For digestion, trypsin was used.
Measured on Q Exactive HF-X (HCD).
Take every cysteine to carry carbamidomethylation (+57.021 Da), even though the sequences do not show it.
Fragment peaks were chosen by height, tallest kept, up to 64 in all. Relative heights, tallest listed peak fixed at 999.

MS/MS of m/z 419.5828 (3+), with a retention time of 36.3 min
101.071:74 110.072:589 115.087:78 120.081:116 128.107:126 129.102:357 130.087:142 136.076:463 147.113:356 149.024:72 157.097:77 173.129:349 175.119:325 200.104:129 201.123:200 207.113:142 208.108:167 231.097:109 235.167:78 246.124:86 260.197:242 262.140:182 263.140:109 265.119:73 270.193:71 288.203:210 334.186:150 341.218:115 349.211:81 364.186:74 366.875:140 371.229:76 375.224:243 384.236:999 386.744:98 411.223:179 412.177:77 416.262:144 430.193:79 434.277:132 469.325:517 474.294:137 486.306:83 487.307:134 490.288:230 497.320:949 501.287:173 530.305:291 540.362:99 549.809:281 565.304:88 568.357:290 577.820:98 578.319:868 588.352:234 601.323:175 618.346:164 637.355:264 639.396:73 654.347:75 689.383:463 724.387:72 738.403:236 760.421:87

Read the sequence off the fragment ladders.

Since the precursor at m/z 419.5828 has charge 3+, its neutral mass is 1255.727 Da.

y series, reading in from the C-terminus, initial value water plus a proton (19.018):
y1 147.113: +128.095 = K
y2 260.197: +113.084 = L/I
y4 490.288: +230.091 = tentatively E + T, or M + V, order unknown
y5 618.346: +128.058 = Q
y6 689.383: +71.037 = A
y7 760.421: +71.038 = A
From: last y ion; to: whole peptide (MH+); difference: 496.31 = an unresolved gap

b series read N-terminus first; origin at a proton (1.007):
b2 270.193: +269.186 = tentatively L/I + R, order unknown
b3 384.236: +114.043 = N
b4 497.320: +113.084 = L/I
b5 568.357: +71.037 = A
b6 639.396: +71.039 = A

These steps get as far as (269.186 Da)NLAAQ(230.091 Da)LK, leaving the gaps open. Mass does not tell L from I, so L stands for either.

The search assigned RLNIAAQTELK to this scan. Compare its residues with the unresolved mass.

269.186: RL, 269.185 by calculation
230.091: TE, 230.090 by calculation
The whole peptide comes to 1255.725 Da, against 1255.727 measured.

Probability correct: 99%
Identified fragments:
- b3, 384.236
- b4, 497.320
- a4, 469.325
- y6, 689.383
- y1-H2O, 129.102
- y1, 147.113
- b5, 568.357
- b7-H2O++, 375.224
- y2, 260.197
- y4, 490.288
- y5-NH3, 601.323
- y5, 618.346
- y1-NH3, 130.087
- internal-LNI, 341.218
- a5, 540.362
- y7, 760.421
- internal-AQTE, 430.193
- y3-H2O, 371.229
- immonium Q, 101.071
- b6, 639.396
- b2, 270.193
Probable co-eluting peptide: VTYVLDK (2+, m/z 419.24): b2 201.123, y2 262.140, b3 364.186, y4 474.294, y5 637.355, y6 738.403